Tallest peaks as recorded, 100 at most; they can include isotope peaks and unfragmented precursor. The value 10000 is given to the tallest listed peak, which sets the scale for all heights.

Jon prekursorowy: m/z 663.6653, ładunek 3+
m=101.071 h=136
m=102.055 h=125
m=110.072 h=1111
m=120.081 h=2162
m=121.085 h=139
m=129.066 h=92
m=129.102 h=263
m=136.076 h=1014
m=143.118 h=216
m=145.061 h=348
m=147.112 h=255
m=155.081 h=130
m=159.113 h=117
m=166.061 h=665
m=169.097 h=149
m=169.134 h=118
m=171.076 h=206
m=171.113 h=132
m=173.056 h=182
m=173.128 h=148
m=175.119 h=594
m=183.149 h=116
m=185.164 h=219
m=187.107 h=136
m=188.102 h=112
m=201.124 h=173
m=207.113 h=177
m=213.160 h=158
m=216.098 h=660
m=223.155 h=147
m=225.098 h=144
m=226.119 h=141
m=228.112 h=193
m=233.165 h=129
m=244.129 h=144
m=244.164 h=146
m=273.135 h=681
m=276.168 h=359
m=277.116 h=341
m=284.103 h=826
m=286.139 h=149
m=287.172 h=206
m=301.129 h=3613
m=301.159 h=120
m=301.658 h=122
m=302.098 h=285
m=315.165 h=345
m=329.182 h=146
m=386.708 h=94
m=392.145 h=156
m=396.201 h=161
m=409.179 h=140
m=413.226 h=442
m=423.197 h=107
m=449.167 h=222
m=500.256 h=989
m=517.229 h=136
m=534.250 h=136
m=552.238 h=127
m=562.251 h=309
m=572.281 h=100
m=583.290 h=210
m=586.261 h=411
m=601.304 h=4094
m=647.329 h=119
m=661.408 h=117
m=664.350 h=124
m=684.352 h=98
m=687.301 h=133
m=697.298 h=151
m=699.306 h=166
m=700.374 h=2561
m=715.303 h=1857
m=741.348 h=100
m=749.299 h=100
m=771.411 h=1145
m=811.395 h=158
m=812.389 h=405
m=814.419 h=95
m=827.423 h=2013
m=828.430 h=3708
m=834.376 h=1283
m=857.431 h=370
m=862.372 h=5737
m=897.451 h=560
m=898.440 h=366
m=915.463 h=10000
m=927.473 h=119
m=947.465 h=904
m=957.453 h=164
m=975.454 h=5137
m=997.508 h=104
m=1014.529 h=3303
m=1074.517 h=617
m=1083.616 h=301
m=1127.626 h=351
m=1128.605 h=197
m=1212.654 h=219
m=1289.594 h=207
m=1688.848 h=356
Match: YHIGDEFLVSGAVTSHTR
Confidence: 0.99
Modified residues: none
Chemical formula: C88H133N25O28
Error: -0.6 ppm
Share of listed intensity explained: 86%
Cleavages seen: 14 of 17
Species: Danio rerio
Precursor neutral mass: 1987.974 Da
Interpreted peaks:
175.119  y1
276.168  y2
413.226  y3
207.113  y3++
500.256  y4
601.304  y5
301.159  y5++
700.374  y6
771.411  y7
828.430  y8
915.463  y9
1014.529  y10
1127.626  y11
1688.848  y16
301.129  b2
586.261  b5
715.303  b6
862.372  b7
975.454  b8
1074.517  b9
583.290  y5-H2O
811.395  y8-NH3
897.451  y9-H2O
898.440  y9-NH3
997.508  y10-NH3
396.201  b3-H2O
697.298  b6-H2O
957.453  b8-H2O
572.281  b10-H2O++
273.135  a2
834.376  a7
947.465  a8
101.071  internal-GA-CO
129.066  internal-GA
143.118  internal-IG-CO
145.061  internal-SG
159.113  internal-VS-CO
169.097  internal-VS-H2O
171.113  internal-IG
173.056  internal-GD
173.128  internal-VT-CO
185.164  internal-LV-CO
187.107  internal-VS
201.124  internal-VT
213.160  internal-LV
216.098  internal-SGA
225.098  internal-SH
226.119  internal-VSG-H2O
244.129  internal-VSG
277.116  internal-EF
286.139  internal-IGD
302.098  internal-GDE
315.165  internal-VSGA
329.182  internal-GAVT
392.145  internal-DEF
423.197  internal-HIGD
449.167  internal-GDEF
102.055  E immonium
110.072  H immonium
120.081  F immonium
136.076  Y immonium
121.085  F immonium iso1

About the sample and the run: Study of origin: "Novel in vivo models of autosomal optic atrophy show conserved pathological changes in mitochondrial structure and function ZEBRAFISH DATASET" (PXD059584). Sample: Danio rerio. The sample: material: larval heads. The digesting enzyme was trypsin. Instrument of acquisition: Q Exactive. Multiply charged fragments may be listed at their singly charged m/z, since the data were charge-deconvoluted.